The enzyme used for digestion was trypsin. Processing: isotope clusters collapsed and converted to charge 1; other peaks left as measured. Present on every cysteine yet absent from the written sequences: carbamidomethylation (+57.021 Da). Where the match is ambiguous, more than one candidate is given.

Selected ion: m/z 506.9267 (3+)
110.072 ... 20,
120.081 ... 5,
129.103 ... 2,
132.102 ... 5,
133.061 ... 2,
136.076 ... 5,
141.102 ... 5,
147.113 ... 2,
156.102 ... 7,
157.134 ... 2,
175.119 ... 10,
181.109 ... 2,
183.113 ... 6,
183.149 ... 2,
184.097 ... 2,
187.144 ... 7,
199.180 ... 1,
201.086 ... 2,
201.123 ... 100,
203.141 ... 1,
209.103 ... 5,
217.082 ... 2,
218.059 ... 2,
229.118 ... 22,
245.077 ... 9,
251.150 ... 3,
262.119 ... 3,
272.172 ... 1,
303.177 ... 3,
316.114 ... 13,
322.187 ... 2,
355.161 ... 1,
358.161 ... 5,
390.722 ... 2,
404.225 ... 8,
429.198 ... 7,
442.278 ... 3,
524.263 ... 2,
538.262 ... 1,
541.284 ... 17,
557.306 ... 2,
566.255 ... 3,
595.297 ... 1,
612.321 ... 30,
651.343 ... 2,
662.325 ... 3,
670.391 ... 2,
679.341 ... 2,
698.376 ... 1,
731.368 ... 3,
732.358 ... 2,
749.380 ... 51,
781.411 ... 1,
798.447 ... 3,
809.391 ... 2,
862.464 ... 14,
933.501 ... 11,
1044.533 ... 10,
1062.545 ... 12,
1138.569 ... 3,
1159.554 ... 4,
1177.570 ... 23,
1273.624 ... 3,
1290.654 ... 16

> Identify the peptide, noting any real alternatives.
DIIDEALHAHTQR [99%]

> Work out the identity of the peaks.
201.123  a2
749.380  y6
612.321  y5
1177.570  y10
229.118  b2
110.072  imm(H)
541.284  y4
1290.654  y11
862.464  y7
316.114  int. DEA
1062.545  y9
933.501  y8
1044.533  y9-H2O
175.119  y1
245.077  int. DE
404.225  y3
429.198  int. IDEA
209.103  int. HA
358.161  int. IDE
1159.554  y10-H2O
303.177  y2
1273.624  y11-NH3
251.150  int. LH
731.368  y6-H2O
322.187  int. ALH
732.358  y6-NH3
217.082  int. DE-CO
201.086  int. EA
181.109  int. HA-CO
595.297  y5-NH3

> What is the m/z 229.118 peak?
It is b2 at m/z 229.118: the first 2 residues (DI), charge 1+.

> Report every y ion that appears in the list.
y1, y2, y3, y4, y5, y6, y7, y8, y9, y10 and y11.

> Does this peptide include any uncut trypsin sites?
No missed cleavages.